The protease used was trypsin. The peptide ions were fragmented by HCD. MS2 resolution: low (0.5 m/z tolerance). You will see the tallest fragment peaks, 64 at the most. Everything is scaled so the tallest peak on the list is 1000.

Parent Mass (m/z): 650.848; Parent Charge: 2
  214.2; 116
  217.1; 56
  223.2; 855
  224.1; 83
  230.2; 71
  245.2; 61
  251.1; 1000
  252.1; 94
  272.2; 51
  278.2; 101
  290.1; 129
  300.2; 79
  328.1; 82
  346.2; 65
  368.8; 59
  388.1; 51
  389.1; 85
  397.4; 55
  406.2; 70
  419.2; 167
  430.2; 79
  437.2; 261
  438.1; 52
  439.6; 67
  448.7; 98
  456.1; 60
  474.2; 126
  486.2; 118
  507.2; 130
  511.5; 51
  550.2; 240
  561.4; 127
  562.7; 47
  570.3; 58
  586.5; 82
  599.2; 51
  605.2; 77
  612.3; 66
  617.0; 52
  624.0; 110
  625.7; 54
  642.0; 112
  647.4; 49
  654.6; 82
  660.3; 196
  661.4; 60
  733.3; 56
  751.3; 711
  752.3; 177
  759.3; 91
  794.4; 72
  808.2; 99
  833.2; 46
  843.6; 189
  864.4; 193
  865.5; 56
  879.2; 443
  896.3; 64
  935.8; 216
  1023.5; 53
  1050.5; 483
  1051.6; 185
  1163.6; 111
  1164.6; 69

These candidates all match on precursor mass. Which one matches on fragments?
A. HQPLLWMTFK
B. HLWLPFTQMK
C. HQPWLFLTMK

Candidate B. For the b and y ions, the match counts are 2 for A, 17 for B and 4 for C.

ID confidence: near certain, 99%
Identified fragments:
- 223.2: a2
- 251.1: b2
- 278.2: y2
- 328.1: y5^2
- 388.1: y3-18
- 406.2: y3
- 419.2: b3-18
- 437.2: b3
- 438.1: b3 13C
- 507.2: y4
- 550.2: b4
- 642.0: prec-18^2
- 647.4: b5
- 733.3: y6-18
- 751.3: y6
- 752.3: y6 13C
- 794.4: b6
- 864.4: y7
- 865.5: y7 13C
- 1023.5: b8
- 1050.5: y8
- 1051.6: y8 13C
- 1163.6: y9
- 1164.6: y9 13C